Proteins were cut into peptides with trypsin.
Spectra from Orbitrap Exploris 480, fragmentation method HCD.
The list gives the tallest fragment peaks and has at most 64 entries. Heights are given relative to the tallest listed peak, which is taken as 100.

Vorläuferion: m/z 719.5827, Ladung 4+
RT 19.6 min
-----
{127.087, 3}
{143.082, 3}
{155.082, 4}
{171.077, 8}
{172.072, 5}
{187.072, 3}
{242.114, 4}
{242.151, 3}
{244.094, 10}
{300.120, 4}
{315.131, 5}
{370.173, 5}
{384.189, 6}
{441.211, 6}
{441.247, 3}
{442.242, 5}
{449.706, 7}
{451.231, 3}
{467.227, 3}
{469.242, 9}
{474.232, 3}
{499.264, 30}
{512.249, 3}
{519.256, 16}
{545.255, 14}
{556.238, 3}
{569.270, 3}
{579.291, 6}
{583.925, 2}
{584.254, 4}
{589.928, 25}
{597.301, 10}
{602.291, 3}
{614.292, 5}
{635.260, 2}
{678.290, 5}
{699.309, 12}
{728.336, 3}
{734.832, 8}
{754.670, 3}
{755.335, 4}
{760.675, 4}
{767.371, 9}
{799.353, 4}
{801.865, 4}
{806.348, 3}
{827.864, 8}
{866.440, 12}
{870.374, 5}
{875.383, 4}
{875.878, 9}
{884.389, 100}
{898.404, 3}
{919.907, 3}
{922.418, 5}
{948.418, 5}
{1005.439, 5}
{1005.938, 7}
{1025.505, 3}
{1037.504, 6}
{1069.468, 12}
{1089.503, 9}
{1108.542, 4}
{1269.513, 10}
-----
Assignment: GPSGAVGAP(+15.99)GVNGAP(+15.99)GEAGRDGNP(+15.99)GNDGPP(+15.99)GR (medium, 70%)
Measured neutral mass: 2874.302 Da
Labelled peaks: 127.087 (a2) | 143.082 (P(+15.99)G-CO internal) | 155.082 (b2) | 171.077 (P(+15.99)G internal) | 172.072 (NG internal) | 187.072 (GE internal) | 242.114 (b3) | 300.120 (P(+15.99)GE internal) | 315.131 (GEAG internal) | 370.173 (b5) | 384.189 (P(+15.99)GVN internal) | 441.211 (P(+15.99)GVNG internal) | 441.247 (a6) | 442.242 (y4) | 449.706 (y9 2+) | 451.231 (b6-H2O) | 469.242 (b6) | 499.264 (y5) | 512.249 (P(+15.99)GVNGA internal) | 579.291 (b8-H2O) | 589.928 (y18 3+) | 597.301 (b8) | 614.292 (y6) | 699.309 (y14 2+) | 728.336 (y7) | 734.832 (y15 2+) | 767.371 (b10) | 799.353 (y16 2+) | 827.864 (y17 2+) | 866.440 (b11) | 875.383 (y18-H2O 2+) | 875.878 (y18-NH3 2+) | 884.389 (y18 2+) | 898.404 (y9) | 919.907 (y19 2+) | 948.418 (y20 2+) | 1005.439 (y21 2+) | 1005.938 (y21 2+ iso1) | 1037.504 (b13) | 1069.468 (y11) | 1108.542 (b14)